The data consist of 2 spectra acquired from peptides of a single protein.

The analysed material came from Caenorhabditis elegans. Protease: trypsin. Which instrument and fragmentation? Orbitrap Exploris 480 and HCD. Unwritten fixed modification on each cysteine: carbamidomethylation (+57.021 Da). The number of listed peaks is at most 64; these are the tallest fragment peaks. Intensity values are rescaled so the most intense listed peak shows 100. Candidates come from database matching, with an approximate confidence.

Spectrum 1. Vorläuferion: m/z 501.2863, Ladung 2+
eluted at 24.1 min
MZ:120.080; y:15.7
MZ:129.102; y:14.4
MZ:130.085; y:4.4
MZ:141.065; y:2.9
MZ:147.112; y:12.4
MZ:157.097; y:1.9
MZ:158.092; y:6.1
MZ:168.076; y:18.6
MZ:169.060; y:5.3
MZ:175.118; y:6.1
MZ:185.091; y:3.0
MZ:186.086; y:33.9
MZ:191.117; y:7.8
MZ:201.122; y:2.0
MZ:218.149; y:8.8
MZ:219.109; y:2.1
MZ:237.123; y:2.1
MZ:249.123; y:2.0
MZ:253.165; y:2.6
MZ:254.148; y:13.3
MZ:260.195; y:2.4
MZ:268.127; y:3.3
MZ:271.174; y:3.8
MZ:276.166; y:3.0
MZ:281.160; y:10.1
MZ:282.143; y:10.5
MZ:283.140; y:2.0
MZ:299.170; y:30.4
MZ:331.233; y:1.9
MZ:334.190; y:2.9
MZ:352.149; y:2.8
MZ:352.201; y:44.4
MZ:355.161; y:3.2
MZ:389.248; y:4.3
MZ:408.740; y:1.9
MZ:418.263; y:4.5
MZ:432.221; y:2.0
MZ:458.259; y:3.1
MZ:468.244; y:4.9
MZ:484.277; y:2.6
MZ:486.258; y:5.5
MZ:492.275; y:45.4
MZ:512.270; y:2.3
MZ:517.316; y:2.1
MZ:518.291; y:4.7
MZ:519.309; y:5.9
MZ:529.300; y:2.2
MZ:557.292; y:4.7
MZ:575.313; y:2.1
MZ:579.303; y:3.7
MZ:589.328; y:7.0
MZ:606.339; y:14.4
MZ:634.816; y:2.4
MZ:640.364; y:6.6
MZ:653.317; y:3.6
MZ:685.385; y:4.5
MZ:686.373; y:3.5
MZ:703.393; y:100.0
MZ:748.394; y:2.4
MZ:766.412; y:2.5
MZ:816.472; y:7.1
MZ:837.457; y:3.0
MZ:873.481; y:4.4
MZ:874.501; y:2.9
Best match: QGIPSTSLAK, probability 99%
Peaks accounted for: y1 at 147.11, y2 at 218.15, y3 at 331.23, y4 at 418.26, y5 at 519.31, y6 at 606.34, y7 at 703.39, y7++ at 352.20, y8 at 816.47, y8++ at 408.74, b2 at 186.09, b3 at 299.17, y1-H2O at 129.10, y1-NH3 at 130.09, y2-NH3 at 201.12, y7-H2O at 685.39, y7-NH3 at 686.37, b2-H2O at 168.08, b2-NH3 at 169.06, b3-H2O at 281.16, b3-NH3 at 282.14, b7-H2O at 653.32, b8-H2O at 766.41, a2 at 158.09, a3 at 271.17, precursor-H2O++ at 492.28, int PS-CO at 157.10, int PS at 185.09, int PSTSLA at 557.29

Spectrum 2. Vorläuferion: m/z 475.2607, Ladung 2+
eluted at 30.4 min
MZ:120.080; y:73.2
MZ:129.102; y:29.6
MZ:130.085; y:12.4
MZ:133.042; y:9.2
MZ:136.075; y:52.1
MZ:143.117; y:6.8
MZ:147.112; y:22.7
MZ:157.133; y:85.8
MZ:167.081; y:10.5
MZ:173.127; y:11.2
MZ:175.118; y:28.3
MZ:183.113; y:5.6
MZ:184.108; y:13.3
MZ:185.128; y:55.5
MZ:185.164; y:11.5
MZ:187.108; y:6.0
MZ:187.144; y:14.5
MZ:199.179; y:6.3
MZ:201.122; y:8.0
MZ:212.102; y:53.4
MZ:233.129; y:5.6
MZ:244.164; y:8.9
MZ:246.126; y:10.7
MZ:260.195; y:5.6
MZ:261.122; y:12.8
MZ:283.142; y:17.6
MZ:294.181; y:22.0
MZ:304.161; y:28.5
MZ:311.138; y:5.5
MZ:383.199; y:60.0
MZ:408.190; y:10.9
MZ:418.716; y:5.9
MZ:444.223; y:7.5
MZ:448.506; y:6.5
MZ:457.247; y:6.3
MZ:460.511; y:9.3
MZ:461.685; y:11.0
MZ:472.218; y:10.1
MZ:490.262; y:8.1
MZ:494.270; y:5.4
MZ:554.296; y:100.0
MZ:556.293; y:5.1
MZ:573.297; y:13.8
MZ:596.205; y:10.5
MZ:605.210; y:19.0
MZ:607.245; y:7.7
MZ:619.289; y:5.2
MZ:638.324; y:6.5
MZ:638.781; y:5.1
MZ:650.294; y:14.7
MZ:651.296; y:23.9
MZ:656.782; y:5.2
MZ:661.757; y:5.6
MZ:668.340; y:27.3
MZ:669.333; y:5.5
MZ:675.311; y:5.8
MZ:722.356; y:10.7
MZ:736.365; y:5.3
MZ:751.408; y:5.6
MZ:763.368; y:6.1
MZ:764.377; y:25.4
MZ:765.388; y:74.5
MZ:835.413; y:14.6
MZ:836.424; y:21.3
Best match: IAPNPYFK, probability 99%
Peaks accounted for: y1 at 147.11, y2 at 294.18, y3 at 457.25, y4 at 554.30, y5 at 668.34, y6 at 765.39, y6++ at 383.20, y7 at 836.42, y7++ at 418.72, b2 at 185.13, y1-H2O at 129.10, y1-NH3 at 130.09, b6-H2O at 638.32, a2 at 157.13, int PN-CO at 184.11, int PN at 212.10, int PY-CO at 233.13, int PY at 261.12, int YF-CO at 283.14, int YF at 311.14, int PYF at 408.19, int PNPY at 472.22, int PNPYF at 619.29, imm F at 120.08, imm Y at 136.08

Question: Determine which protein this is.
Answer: DZF domain-containing protein (zfr-1, E9RKC7).

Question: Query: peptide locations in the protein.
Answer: IAPNPYFK (75-82), QGIPSTSLAK (160-169).

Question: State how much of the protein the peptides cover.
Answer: Coverage 2% (18/764 residues).